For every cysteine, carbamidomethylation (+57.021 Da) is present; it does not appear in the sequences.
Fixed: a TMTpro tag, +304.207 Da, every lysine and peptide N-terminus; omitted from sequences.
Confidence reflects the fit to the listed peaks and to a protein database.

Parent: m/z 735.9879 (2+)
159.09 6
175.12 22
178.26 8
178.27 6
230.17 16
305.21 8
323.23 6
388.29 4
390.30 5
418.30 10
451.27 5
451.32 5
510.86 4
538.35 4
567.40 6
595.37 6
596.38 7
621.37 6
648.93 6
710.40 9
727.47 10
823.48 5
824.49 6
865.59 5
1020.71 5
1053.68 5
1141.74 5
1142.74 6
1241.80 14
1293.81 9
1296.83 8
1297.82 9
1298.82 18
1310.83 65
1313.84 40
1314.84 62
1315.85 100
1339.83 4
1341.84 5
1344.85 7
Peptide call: IKGILYR (confidence 99%)
Modifications: only the fixed ones; Calculated mass: 1469.9579 Da; Precursor mass error: +2.3 ppm; Explained intensity: 17%; Protein's organism: Mus musculus; Precursor neutral mass: 1469.961 Da; Order not shown by the fragments: G3-I4
Ions assigned:
159.09 6 unknown
175.12 22 y1
178.26 8 unknown
178.27 6 unknown
230.17 16 unknown
305.21 8 whole tag
323.23 6 unknown
388.29 4 unknown
390.30 5 a1
418.30 10 b1
451.27 5 y3
451.32 5 unknown
510.86 4 b4++
538.35 4 unknown
567.40 6 b5++
595.37 6 unknown
596.38 7 unknown
621.37 6 y5
648.93 6 b6++
710.40 9 unknown
727.47 10 p-NH3++
823.48 5 unknown
824.49 6 unknown
865.59 5 unknown
1020.71 5 b4
1053.68 5 y6
1141.74 5 unknown
1142.74 6 unknown
1241.80 14 unknown
1293.81 9 unknown
1296.83 8 unknown
1297.82 9 unknown
1298.82 18 unknown
1310.83 65 unknown
1313.84 40 unknown
1314.84 62 unknown
1315.85 100 unknown
1339.83 4 unknown
1341.84 5 unknown
1344.85 7 unknown

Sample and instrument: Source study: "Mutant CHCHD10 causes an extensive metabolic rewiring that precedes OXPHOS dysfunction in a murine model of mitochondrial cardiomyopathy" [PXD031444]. Species of origin: Mus musculus. Sample details: material: heart. Proteins were subjected to digestion with trypsin. The fragmentation method was HCD, and the measurements were made on Orbitrap Fusion Lumos.